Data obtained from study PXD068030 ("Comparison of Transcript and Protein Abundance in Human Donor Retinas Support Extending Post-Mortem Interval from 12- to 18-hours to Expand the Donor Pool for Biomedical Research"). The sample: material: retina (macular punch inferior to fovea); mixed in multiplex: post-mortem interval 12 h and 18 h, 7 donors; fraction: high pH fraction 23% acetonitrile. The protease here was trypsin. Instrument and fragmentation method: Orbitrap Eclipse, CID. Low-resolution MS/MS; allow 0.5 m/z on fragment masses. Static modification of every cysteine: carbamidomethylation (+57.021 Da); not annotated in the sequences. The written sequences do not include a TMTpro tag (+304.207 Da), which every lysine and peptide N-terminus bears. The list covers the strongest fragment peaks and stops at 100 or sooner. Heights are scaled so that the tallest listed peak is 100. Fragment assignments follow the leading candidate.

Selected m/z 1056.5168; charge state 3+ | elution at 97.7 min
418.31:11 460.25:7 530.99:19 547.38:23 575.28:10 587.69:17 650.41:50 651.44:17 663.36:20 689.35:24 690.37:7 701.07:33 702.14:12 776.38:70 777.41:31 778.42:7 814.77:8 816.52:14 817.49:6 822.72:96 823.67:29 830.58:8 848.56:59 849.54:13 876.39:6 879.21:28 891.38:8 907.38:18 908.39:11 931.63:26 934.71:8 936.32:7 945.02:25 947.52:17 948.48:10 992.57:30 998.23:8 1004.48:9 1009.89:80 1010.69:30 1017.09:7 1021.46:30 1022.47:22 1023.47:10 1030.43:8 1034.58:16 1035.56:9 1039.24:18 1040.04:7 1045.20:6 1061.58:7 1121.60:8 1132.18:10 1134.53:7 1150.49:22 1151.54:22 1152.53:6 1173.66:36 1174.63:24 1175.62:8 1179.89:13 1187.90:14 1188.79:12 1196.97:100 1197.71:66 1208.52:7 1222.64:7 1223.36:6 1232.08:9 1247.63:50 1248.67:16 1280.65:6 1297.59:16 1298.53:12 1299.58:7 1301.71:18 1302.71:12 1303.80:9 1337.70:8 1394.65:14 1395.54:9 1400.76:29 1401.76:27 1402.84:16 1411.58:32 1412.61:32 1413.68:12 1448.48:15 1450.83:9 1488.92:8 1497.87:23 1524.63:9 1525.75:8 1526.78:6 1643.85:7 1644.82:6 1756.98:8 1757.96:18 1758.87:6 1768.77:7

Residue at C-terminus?
Arginine [R].

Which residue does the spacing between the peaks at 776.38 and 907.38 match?
The gap is 131.00, which matches methionine (M), residue mass 131.04.

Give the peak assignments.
[(418.31, "b1"), (460.25, "y4"), (530.99, "b7(2+)"), (547.38, "b2"), (575.28, "y5"), (689.35, "y6"), (690.37, "y6 13C"), (701.07, "b10(2+)"), (776.38, "y7"), (777.41, "y7 13C"), (816.52, "b5"), (817.49, "b5 13C"), (822.72, "b12(2+)"), (879.21, "b13(2+)"), (907.38, "y8"), (908.39, "y8 13C"), (947.52, "b6"), (948.48, "b6 13C"), (998.23, "y17(2+)"), (1009.89, "b15(2+)"), (1021.46, "y9"), (1022.47, "y9 13C"), (1150.49, "y10"), (1173.66, "b8"), (1174.63, "b8 13C"), (1196.97, "b18(2+)"), (1297.59, "y11"), (1298.53, "y11 13C"), (1301.71, "b9"), (1302.71, "b9 13C"), (1400.76, "b10"), (1401.76, "b10 13C"), (1411.58, "y12"), (1412.61, "y12 13C"), (1524.63, "y13"), (1525.75, "y13 13C"), (1643.85, "b12"), (1644.82, "b12 13C"), (1756.98, "b13")]

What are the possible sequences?
1. IEPGDMLLQVNEINFENMSNDDAVR (0.99)